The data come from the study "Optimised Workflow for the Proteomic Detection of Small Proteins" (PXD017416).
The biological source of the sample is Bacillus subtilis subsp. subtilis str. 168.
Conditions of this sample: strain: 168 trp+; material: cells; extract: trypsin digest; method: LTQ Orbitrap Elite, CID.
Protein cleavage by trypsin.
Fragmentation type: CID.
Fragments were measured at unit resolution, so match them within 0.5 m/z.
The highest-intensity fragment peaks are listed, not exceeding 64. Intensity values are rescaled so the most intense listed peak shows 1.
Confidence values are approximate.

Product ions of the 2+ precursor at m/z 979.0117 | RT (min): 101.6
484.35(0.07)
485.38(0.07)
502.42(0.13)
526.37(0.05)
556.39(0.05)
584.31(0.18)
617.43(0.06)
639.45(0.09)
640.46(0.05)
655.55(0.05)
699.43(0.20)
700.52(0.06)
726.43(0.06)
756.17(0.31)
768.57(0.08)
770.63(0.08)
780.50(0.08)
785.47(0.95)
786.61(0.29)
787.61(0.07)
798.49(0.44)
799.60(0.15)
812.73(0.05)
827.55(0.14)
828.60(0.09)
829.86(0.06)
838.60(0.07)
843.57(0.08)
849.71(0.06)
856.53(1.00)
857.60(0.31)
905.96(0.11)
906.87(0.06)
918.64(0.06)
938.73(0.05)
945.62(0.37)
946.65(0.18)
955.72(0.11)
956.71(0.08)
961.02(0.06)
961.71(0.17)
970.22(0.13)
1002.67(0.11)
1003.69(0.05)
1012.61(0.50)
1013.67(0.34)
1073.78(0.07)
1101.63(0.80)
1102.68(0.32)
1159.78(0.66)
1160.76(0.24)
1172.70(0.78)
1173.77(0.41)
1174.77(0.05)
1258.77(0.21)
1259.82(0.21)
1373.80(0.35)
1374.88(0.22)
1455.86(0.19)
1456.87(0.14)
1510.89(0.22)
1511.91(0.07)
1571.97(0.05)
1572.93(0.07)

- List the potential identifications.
  YGLIHDVFGVAPADQNIK (confidence 0.99)

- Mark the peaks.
  484.35 y4-H2O | 485.38 y4-NH3 | 502.42 y4 | 556.39 a5 | 584.31 b5 | 617.43 y5 | 699.43 b6 | 700.52 b6 isotope | 756.17 y14^2 | 780.50 b7-H2O | 785.47 y7 | 786.61 y7 isotope | 798.49 b7 | 799.60 b7 isotope | 812.73 y15^2 | 838.60 y8-H2O | 856.53 y8 | 857.60 y8 isotope | 945.62 b8 | 946.65 b8 isotope | 955.72 y9 | 956.71 y9 isotope | 970.22 p-H2O^2 | 1002.67 b9 | 1003.69 b9 isotope | 1012.61 y10 | 1013.67 y10 isotope | 1101.63 b10 | 1102.68 b10 isotope | 1159.78 y11 | 1160.76 y11 isotope | 1172.70 b11 | 1173.77 b11 isotope | 1258.77 y12 | 1373.80 y13 | 1374.88 y13 isotope | 1455.86 b14 | 1456.87 b14 isotope | 1510.89 y14 | 1511.91 y14 isotope

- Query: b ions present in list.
  b5, b6, b7, b8, b9, b10, b11 and b14.

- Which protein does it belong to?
  Petrobactin-binding protein YclQ (yclQ, P94421), residues 213 to 230.